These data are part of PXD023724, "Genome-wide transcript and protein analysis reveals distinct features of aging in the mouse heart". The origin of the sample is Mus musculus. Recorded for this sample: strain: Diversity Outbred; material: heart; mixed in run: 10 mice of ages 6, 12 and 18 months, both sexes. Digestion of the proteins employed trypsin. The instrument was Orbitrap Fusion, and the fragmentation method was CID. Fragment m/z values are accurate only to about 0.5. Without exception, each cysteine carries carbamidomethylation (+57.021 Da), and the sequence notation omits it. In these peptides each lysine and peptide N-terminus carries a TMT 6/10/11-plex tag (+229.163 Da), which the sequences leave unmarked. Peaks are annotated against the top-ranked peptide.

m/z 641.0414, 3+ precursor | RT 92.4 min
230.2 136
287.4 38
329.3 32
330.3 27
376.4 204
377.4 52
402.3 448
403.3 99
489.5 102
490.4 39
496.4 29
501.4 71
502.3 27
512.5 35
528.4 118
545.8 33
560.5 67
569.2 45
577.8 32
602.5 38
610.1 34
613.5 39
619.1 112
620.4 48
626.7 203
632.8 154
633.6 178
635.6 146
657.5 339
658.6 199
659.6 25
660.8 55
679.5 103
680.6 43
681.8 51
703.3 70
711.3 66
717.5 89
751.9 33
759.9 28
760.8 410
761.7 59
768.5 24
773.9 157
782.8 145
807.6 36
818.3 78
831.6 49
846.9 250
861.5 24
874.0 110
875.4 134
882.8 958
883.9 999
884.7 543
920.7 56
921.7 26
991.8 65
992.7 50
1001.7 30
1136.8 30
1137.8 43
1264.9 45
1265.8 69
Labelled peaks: none made
Plausible peptides: no reliable match